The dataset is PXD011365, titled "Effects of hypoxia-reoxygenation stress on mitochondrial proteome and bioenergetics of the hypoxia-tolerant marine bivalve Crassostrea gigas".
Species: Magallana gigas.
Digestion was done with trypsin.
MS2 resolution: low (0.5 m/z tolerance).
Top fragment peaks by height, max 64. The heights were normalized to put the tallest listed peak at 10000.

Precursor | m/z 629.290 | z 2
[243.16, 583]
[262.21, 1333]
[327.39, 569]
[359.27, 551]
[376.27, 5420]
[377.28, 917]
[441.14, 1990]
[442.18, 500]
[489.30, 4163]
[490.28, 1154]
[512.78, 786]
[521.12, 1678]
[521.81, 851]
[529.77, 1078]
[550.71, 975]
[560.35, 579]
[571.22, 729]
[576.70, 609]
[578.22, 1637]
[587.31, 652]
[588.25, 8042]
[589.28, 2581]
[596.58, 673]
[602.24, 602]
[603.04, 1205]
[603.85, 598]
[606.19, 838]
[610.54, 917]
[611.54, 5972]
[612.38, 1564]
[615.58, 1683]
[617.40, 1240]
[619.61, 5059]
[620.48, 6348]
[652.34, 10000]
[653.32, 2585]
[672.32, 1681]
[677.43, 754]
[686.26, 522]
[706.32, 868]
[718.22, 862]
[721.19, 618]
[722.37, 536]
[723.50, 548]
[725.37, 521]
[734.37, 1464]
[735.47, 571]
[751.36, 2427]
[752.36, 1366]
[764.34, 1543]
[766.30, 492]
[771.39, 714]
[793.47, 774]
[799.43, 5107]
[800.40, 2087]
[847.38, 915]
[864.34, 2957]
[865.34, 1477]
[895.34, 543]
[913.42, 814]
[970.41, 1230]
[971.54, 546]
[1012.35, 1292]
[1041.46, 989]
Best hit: ESAGNFYINDK
Conf.: 99%
PTMs: none; Elemental formula: C55H80N14O20; Calculated mass: 1256.5673 Da; Share of listed intensity explained: 55%; Backbone bonds with an ion: 8 of 10; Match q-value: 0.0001; Order not shown by the fragments: E1-S2, D10-K11
Peak identities:
  262.21 y2
  359.27 y3-NH3
  376.27 y3
  377.28 y3 13C
  441.14 b5-H2O
  489.30 y4
  490.28 y4 13C
  588.25 b6-H2O
  606.19 b6
  620.48 p-H2O++
  652.34 y5
  653.32 y5 13C
  751.36 b7-H2O
  799.43 y6
  800.40 y6 13C
  864.34 b8-H2O
  865.34 b8-H2O 13C
  913.42 y7
  970.41 y8
  971.54 y8 13C
  1041.46 y9